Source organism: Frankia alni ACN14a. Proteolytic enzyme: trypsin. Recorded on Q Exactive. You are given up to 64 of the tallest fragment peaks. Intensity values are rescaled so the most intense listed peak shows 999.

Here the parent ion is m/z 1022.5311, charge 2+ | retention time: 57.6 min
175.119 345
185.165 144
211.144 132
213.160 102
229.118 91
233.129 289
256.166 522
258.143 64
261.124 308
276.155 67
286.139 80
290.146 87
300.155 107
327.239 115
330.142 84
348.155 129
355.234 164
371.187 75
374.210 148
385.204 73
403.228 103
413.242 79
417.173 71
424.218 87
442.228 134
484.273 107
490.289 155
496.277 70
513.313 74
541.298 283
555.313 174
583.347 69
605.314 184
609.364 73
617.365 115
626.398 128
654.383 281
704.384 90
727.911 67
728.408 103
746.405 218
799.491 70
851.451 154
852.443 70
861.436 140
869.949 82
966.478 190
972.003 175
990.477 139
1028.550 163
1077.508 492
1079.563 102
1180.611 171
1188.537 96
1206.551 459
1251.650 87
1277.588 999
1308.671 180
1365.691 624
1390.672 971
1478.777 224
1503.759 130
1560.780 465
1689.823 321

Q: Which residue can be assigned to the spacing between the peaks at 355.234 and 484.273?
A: Here the gap is 129.039, a match for glutamate (E) with its residue mass of 129.043.

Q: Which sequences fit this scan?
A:
1. AALVEGIIAESEDETLLDR (prob. 0.99)

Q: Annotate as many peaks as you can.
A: 175.119 (y1) | 290.146 (y2) | 403.228 (y3) | 617.365 (y5) | 746.405 (y6) | 861.436 (y7) | 990.477 (y8) | 1077.508 (y9) | 1206.551 (y10) | 1277.588 (y11) | 1390.672 (y12) | 1503.759 (y13) | 1560.780 (y14) | 1689.823 (y15) | 256.166 (b3) | 355.234 (b4) | 484.273 (b5) | 541.298 (b6) | 654.383 (b7) | 1188.537 (y10-H2O) | 327.239 (a4) | 185.165 (int LV-CO) | 213.160 (int LV) | 229.118 (int VE) | 286.139 (int VEG) | 300.155 (int EGI) | 413.242 (int ALVE)

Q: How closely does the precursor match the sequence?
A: The calculated value is m/z 1022.5259, and the resulting error is +5.1 ppm.